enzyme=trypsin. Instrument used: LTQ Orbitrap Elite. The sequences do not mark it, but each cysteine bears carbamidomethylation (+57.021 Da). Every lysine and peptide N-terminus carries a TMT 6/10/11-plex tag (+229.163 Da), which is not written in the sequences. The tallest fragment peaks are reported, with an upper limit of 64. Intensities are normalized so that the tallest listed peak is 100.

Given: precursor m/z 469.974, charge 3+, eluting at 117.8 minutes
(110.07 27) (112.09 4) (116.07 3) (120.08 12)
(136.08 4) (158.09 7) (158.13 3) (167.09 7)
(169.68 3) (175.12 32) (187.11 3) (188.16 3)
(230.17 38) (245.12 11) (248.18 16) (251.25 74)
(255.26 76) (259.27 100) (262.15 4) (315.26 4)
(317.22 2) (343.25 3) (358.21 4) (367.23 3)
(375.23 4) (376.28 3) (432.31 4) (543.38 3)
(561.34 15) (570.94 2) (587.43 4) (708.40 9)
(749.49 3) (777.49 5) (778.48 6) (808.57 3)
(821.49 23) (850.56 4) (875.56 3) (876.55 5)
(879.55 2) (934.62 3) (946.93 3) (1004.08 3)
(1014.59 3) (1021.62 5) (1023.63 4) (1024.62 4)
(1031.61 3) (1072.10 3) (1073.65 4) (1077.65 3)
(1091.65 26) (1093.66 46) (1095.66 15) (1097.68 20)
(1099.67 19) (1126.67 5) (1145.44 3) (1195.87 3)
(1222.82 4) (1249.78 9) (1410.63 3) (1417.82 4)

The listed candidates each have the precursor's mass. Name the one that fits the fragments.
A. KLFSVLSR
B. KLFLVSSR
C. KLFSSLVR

Select A (KLFSVLSR). Compare the matched b and y ions: 8 for A, 6 for B and 6 for C.

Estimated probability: 99%
Interpreted peaks: 112.09 imm(R-NH3); 120.08 imm(F); 158.09 y1-NH3; 175.12 y1; 230.17 whole tag; 245.12 y2-NH3; 262.15 y2; 358.21 y3-NH3; 375.23 y3; 561.34 y5; 587.43 b1; 708.40 y6; 821.49 y7; 934.62 b4